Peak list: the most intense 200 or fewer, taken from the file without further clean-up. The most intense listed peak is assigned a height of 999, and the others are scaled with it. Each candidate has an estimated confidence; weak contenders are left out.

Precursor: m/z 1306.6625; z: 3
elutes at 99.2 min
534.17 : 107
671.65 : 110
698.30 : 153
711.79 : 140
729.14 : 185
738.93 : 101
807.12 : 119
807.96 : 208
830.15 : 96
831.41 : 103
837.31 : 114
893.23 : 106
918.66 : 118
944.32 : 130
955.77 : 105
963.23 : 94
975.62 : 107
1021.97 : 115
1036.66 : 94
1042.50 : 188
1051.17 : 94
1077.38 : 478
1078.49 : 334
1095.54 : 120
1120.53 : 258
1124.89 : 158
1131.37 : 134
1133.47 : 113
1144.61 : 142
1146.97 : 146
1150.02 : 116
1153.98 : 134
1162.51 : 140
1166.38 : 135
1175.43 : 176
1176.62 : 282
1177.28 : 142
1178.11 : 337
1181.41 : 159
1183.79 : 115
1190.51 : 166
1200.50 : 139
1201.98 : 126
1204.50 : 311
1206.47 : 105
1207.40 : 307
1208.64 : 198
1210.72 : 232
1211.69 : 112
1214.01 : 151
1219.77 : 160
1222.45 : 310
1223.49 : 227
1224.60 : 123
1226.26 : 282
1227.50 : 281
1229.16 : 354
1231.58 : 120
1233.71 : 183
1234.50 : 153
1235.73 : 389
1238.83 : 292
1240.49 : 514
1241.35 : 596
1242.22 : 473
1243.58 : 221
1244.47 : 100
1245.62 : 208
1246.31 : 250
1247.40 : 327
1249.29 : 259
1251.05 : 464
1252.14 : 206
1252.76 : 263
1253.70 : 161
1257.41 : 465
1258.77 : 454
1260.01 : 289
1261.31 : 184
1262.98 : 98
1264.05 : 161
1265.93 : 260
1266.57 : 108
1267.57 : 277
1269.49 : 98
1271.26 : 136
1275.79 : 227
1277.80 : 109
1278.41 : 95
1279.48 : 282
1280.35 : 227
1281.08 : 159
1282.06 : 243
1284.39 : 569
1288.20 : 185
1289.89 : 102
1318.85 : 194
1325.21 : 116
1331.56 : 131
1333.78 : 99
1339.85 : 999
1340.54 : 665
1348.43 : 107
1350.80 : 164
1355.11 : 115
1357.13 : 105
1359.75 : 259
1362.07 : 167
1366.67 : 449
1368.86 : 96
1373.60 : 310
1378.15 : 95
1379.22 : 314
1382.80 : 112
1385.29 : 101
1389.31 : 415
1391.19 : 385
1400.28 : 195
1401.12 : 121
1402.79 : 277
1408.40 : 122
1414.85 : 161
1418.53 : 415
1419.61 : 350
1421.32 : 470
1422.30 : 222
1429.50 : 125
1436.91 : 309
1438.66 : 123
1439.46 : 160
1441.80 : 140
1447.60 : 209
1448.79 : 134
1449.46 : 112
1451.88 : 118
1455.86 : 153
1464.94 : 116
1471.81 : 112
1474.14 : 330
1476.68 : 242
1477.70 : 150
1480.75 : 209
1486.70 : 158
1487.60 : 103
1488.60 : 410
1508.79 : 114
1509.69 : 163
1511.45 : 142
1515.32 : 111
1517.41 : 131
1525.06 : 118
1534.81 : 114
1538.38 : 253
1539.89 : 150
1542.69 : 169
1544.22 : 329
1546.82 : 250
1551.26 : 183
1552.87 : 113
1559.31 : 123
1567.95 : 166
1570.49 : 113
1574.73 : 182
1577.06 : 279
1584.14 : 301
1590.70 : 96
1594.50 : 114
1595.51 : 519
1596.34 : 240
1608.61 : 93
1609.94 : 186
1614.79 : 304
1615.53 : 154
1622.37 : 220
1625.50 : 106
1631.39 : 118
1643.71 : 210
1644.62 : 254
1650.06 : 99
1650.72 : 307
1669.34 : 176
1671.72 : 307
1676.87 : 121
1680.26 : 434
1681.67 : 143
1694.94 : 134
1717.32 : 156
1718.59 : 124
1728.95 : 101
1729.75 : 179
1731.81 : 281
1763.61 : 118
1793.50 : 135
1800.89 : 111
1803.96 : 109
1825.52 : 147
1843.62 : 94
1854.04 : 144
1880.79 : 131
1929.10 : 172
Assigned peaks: y9 1077.38; y10 1190.51; y12 1418.53; y14 1614.79; y15 1671.72; y25++ 1339.85; y26++ 1389.31; y27++ 1438.66; y29++ 1546.82; y30++ 1595.51; b8 729.14; b13 1240.49; b17 1608.61; b26++ 1251.05; b29++ 1421.32; b13-H2O 1222.45; b32++ or b17-H2O 1590.70; y9 M+1 1078.49; b13-H2O M+1 1223.49; y12 M+1 1419.61
Best candidate: NAVGSVSNPSEVVGPITCIDSYGGPVIDLPLEYTEVVK, probability 0.90
Modifications: none; Calculated mass: 3916.9656 Da; Mass error: +0.0 ppm; Intensity explained: 17%; Cleavages seen: 11 of 37; Measured neutral mass: 3916.966 Da; Residues whose order the peaks leave open: N1-N8, S10-E11, G14-T17, C18-G23, P25-V26, I27-D28, P30-K38

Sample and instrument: Enzyme used for proteolysis: trypsin. Ions fragmented via CID. Fragments were measured at unit resolution, so match them within 0.5 m/z.